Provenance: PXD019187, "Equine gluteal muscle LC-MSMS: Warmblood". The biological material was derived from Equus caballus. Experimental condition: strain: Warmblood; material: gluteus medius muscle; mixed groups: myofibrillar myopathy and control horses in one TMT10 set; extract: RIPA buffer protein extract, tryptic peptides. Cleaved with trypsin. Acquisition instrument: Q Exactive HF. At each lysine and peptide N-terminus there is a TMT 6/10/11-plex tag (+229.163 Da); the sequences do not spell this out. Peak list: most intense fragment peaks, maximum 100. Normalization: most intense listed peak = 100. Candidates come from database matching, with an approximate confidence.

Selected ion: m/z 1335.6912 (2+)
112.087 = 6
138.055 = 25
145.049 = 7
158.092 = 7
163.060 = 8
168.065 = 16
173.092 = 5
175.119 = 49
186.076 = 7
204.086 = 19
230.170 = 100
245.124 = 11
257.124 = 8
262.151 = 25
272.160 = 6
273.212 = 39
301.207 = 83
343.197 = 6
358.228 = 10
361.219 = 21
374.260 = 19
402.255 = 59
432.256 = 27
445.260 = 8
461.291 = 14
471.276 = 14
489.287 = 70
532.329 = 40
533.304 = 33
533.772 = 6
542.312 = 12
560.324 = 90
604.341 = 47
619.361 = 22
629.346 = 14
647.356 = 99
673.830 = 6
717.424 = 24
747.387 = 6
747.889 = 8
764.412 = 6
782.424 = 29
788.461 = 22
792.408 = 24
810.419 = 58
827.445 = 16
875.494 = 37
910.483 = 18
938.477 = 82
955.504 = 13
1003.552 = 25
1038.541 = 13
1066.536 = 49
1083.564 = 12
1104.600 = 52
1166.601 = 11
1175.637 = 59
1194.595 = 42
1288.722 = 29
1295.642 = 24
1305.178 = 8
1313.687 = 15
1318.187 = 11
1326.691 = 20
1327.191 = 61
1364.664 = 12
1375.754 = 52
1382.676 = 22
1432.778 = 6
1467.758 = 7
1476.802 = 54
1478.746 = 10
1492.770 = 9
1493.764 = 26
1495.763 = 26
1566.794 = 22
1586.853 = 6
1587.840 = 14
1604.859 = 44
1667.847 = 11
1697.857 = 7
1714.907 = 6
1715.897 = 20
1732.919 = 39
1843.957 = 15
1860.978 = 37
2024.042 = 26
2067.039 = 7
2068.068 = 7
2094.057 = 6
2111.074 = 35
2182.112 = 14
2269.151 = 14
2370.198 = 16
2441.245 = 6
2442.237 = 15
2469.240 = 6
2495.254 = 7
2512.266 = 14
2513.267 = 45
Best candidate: ATSASYQQQTSLATQSALATAVSR (very strong)
Modifications: only the fixed ones; Formula: C109[13C]4H189N32[15N]O41; Theoretical neutral mass: 2669.3823 Da; Explained intensity: 86%; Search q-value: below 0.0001; From protein: Myomesin-1 (MYOM1, A0A9L0SLX0); Location: 64-87; Order not shown by the fragments: none
Identified fragments:
  230.170 tag ion
  647.356 b(5)
  560.324 b(4)
  301.207 b(1)
  938.477 b(7)
  489.287 b(3)
  1327.191 precursor-NH3++
  1175.637 y(12)
  402.255 b(2)
  810.419 b(6)
  1476.802 y(15)
  1375.754 y(14)
  1104.600 y(11)
  1066.536 b(8)
  175.119 y(1)
  604.341 y(6)
  1604.859 y(16)
  1194.595 b(9)
  532.329 a(4)
  1732.919 y(17)
  273.212 a(1)
  875.494 y(9)
  1860.978 y(18)
  2111.074 y(20)
  533.304 y(5)
  782.424 a(6)
  1288.722 y(13)
  432.256 y(4)
  1495.763 b(12)
  2024.042 y(19)
  262.151 y(2)
  1003.552 y(10)
  717.424 y(7)
  792.408 b(6)-H2O
  1295.642 b(10)
  1566.794 b(13)
  1382.676 b(11)
  788.461 y(8)
  619.361 a(5)
  361.219 y(3)
  1326.691 precursor-H2O++
  1715.897 y(17)-NH3
  374.260 a(2)
  910.483 a(7)
  2370.198 y(23)
  1843.957 y(18)-NH3
  1587.840 y(16)-NH3
  2182.112 y(21)
  629.346 b(5)-H2O
  461.291 a(3)
  2269.151 y(22)
  471.276 b(3)-H2O
  1038.541 a(8)
  1364.664 b(11)-H2O
  542.312 b(4)-H2O
  1667.847 b(14)
  245.124 y(2)-NH3
  1166.601 a(9)
  257.124 internal QQ
  158.092 y(1)-NH3
  1467.758 a(12)
  2067.039 b(18)
  2068.068 b(18) isotope
  2094.057 y(20)-NH3
  1586.853 y(16)-H2O
  343.197 internal SALA
  1714.907 y(17)-H2O
  272.160 internal SLA
  112.087 immonium R-NH3
  173.092 internal AT